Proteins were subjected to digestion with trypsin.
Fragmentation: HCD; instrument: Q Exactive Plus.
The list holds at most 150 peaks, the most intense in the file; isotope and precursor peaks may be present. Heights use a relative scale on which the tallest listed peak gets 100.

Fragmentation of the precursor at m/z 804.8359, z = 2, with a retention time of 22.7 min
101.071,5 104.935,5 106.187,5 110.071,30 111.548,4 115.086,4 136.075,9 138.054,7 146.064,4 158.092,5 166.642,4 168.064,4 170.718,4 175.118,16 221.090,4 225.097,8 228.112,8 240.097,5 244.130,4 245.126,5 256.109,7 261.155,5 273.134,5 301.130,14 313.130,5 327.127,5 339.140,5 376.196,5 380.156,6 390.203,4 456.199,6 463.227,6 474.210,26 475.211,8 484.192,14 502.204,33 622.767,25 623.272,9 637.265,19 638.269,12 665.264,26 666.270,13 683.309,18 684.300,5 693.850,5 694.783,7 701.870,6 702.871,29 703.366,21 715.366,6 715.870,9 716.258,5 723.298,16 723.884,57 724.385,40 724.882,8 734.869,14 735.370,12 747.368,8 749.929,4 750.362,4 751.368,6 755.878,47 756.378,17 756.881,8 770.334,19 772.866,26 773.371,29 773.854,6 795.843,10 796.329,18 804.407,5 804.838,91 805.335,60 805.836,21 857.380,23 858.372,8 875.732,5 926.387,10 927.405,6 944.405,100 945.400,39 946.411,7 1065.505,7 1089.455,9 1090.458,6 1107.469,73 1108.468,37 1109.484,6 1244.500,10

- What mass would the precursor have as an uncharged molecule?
  The value is 1607.657 Da, the product of (m/z − 1.00728) and 2.

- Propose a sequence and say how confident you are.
  YGGSHYSSSGYSNSR - almost certain, 99%

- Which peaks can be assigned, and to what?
  110.071 -> immonium H, 136.075 -> immonium Y, 158.092 -> y1-NH3, 175.118 -> y1, 221.090 -> b2, 225.097 -> int SH, 245.126 -> y2-NH3, 273.134 -> int HY-CO, 301.130 -> int HY, 339.140 -> int GGSH, 376.196 -> y3, 463.227 -> y4, 474.210 -> a5, 475.211 -> a5 isotope, 484.192 -> b5-H2O, 502.204 -> b5, 622.767 -> y11²⁺, 623.272 -> y11²⁺ isotope, 665.264 -> b6, 666.270 -> b6 isotope, 683.309 -> y6, 694.783 -> y13²⁺, 723.298 -> y14²⁺, 770.334 -> y7, 795.843 -> parent-H2O²⁺, 796.329 -> parent-NH3²⁺, 804.838 -> parent²⁺, 805.335 -> parent²⁺ isotope, 805.836 -> parent²⁺ 2nd isotope, 857.380 -> y8, 926.387 -> y9-H2O, 944.405 -> y9, 945.400 -> y9 isotope, 946.411 -> y9 2nd isotope, 1089.455 -> y10-H2O, 1090.458 -> y10-H2O isotope, 1107.469 -> y10, 1108.468 -> y10 isotope